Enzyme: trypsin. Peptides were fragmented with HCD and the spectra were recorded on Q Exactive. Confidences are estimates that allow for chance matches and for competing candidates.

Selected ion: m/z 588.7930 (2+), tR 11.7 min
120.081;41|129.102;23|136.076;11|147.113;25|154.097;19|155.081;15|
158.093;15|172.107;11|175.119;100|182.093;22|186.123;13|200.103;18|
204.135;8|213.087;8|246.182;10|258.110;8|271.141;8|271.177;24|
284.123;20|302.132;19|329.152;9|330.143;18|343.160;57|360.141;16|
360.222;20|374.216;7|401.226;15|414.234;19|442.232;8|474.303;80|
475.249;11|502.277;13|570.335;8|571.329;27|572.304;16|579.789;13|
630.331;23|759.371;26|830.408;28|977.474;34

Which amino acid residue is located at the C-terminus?
Residue: arginine (R).

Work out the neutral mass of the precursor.
Result 1175.571 Da; calc: (m/z − 1.00728) × 2.

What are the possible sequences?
{"QAFAEQQQAR": 0.99}

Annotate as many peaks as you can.
120.08 imm F
158.09 y_1-NH3
172.11 a_2
175.12 y_1
182.09 b_2-H2O
200.10 b_2
258.11 EQ internal
330.14 b_3-NH3
374.22 y_3
502.28 y_4
579.79 prec-H2O++
630.33 y_5
759.37 y_6
830.41 y_7
977.47 y_8